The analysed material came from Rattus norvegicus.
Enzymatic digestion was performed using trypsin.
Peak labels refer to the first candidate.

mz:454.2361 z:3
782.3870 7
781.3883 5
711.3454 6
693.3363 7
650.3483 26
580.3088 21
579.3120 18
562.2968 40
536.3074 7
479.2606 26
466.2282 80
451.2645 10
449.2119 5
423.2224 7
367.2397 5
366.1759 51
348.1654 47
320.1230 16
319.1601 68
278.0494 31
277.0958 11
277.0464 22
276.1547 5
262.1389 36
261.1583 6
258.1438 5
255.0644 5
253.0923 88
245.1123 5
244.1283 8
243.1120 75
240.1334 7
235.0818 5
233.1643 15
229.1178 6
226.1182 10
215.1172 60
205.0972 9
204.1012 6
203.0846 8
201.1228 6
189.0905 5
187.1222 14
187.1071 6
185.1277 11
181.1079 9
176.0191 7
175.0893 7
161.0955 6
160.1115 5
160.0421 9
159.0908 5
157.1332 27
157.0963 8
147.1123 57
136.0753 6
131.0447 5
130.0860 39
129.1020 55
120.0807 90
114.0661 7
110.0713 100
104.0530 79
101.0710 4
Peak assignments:
147.1123 y1
262.1389 y2
319.1601 y3
466.2282 y4
579.3120 y5
650.3483 y6
781.3883 y7
253.0923 b2
366.1759 b3
479.2606 b4
240.1334 b4 2+
580.3088 b5
711.3454 b6
782.3870 b7
129.1020 y1-H2O
130.0860 y1-NH3
244.1283 y2-H2O
245.1123 y2-NH3
235.0818 b2-H2O
348.1654 b3-H2O
562.2968 b5-H2O
693.3363 b6-H2O
451.2645 a4
157.1332 AI-CO internal
175.0893 MA-CO internal
185.1277 AI internal
201.1228 DL-CO internal
203.0846 MA internal
205.0972 FG internal
229.1178 DL internal
233.1643 IF-CO internal
261.1583 IF internal
320.1230 FGD internal
104.0530 immonium M
110.0713 immonium H
120.0807 immonium F
Possible identities:
- HDLLTMAIFGDK - confident
PTMs: none
Matched intensity: 76%
Backbone bonds with an ion: 10 of 11
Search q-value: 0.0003
Source protein: Pro-epidermal growth factor (Egf, P07522)
Order not shown by the fragments: H1-D2